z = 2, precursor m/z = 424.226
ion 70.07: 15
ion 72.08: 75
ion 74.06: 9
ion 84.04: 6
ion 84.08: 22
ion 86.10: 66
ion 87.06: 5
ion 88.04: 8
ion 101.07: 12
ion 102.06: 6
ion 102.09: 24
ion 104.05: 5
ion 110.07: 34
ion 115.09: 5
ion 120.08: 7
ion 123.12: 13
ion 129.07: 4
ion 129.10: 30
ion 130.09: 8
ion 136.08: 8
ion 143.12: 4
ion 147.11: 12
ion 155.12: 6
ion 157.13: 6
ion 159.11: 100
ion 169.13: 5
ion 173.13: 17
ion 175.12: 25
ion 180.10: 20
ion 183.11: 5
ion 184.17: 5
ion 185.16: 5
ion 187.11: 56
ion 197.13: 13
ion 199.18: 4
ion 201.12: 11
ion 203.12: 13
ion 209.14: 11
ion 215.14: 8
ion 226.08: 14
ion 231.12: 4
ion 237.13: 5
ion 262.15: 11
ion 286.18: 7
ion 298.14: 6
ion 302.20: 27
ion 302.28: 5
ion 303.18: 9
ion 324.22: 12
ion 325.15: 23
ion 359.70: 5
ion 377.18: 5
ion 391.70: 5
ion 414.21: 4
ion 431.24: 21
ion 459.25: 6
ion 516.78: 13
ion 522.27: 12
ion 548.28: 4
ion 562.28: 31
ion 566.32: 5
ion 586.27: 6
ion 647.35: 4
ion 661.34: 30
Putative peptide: SVVMQGAR
Match confidence: almost certain
Other candidates: -
Modifications: none
Monoisotopic mass: 846.4382 Da
Bonds covered: 5 of 7
Taxon: Ectocarpus siliculosus
Neutral mass: 846.437 Da
Annotated peaks:
ion 70.07: 15 [?]
ion 72.08: 75 [imm V]
ion 74.06: 9 [?]
ion 84.04: 6 [imm Q-17]
ion 84.08: 22 [?]
ion 86.10: 66 [?]
ion 87.06: 5 [?]
ion 88.04: 8 [?]
ion 101.07: 12 [imm Q]
ion 102.06: 6 [?]
ion 102.09: 24 [?]
ion 104.05: 5 [imm M]
ion 110.07: 34 [?]
ion 115.09: 5 [?]
ion 120.08: 7 [?]
ion 123.12: 13 [?]
ion 129.07: 4 [?]
ion 129.10: 30 [?]
ion 130.09: 8 [?]
ion 136.08: 8 [?]
ion 143.12: 4 [?]
ion 147.11: 12 [?]
ion 155.12: 6 [?]
ion 157.13: 6 [?]
ion 159.11: 100 [a2]
ion 169.13: 5 [?]
ion 173.13: 17 [?]
ion 175.12: 25 [y1]
ion 180.10: 20 [?]
ion 183.11: 5 [?]
ion 184.17: 5 [?]
ion 185.16: 5 [?]
ion 187.11: 56 [b2]
ion 197.13: 13 [?]
ion 199.18: 4 [?]
ion 201.12: 11 [?]
ion 203.12: 13 [?]
ion 209.14: 11 [?]
ion 215.14: 8 [?]
ion 226.08: 14 [?]
ion 231.12: 4 [?]
ion 237.13: 5 [?]
ion 262.15: 11 [?]
ion 286.18: 7 [b3]
ion 298.14: 6 [?]
ion 302.20: 27 [?]
ion 302.28: 5 [?]
ion 303.18: 9 [y3]
ion 324.22: 12 [?]
ion 325.15: 23 [?]
ion 359.70: 5 [?]
ion 377.18: 5 [?]
ion 391.70: 5 [?]
ion 414.21: 4 [y4-17]
ion 431.24: 21 [y4]
ion 459.25: 6 [?]
ion 516.78: 13 [?]
ion 522.27: 12 [?]
ion 548.28: 4 [?]
ion 562.28: 31 [y5]
ion 566.32: 5 [?]
ion 586.27: 6 [?]
ion 647.35: 4 [?]
ion 661.34: 30 [y6]

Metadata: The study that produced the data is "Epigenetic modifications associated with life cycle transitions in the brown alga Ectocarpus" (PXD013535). The sample analysed here came from Ectocarpus siliculosus. Sample conditions: strain: Ec32; material: histones from isolated nuclei; extract: acid-extracted histones, SDS-PAGE gel band, protease digest. Enzyme used for proteolysis: trypsin. For these measurements the instrument was Q Exactive HF-X and fragmentation was done by HCD.